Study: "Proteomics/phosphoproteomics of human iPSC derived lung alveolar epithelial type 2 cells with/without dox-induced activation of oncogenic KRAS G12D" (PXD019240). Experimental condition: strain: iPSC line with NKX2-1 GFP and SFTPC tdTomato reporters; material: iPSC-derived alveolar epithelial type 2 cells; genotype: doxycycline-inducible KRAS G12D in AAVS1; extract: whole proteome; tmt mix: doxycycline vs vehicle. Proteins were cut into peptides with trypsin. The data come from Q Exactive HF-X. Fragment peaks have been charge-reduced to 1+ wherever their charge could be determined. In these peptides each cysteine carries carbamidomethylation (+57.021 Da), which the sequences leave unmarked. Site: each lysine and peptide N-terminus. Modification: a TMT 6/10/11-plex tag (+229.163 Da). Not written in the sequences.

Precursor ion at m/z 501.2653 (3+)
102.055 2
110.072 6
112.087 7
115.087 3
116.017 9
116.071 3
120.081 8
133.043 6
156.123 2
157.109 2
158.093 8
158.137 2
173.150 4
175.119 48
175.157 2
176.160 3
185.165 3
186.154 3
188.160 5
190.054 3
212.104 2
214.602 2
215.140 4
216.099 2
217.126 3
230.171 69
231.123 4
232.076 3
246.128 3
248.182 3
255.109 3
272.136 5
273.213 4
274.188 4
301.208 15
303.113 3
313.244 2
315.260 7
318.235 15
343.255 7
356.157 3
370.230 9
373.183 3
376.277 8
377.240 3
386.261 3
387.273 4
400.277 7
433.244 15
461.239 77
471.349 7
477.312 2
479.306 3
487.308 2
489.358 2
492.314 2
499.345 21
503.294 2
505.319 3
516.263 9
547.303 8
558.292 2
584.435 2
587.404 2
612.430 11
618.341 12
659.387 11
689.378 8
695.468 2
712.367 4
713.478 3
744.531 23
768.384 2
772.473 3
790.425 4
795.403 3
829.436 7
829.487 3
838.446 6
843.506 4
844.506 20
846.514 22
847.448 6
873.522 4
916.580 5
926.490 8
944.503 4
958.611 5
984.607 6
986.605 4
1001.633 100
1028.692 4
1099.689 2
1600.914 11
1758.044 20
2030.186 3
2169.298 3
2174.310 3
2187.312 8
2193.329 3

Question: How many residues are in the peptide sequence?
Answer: It has 12 residues.

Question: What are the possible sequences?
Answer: ACPPGTAACLVR (confidence 0.99)

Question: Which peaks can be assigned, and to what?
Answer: 112.087 [imm. R-NH3], 133.043 [imm. C(cam)], 157.109 [y(1)-H2O+], 158.093 [y(1)-NH3+], 175.119 [y(1)+], 230.171 [cleaved tag], 273.213 [a(1)+], 274.188 [y(2)+], 301.208 [b(1)+], 303.113 [int(AAC)], 387.273 [y(3)+], 433.244 [a(2)+], 461.239 [b(2)+], 547.303 [y(4)+], 558.292 [b(3)+], 618.341 [y(5)+], 689.378 [y(6)+], 712.367 [b(5)+], 790.425 [y(7)+], 795.403 [b(6)-H2O+], 829.436 [y(8)-H2O+], 847.448 [y(8)+], 926.490 [y(9)-H2O+], 944.503 [y(9)+]

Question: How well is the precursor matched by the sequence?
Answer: The theoretical value, m/z 501.2654, yields a relative error of -0.2 ppm.

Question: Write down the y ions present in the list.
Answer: y1, y2, y3, y4, y5, y6, y7, y8 and y9.

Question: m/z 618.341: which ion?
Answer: It is y(5)+ at m/z 618.341: the last 5 residues (ACLVR), charge 1+.

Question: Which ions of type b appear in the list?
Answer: b1, b2, b3 and b5.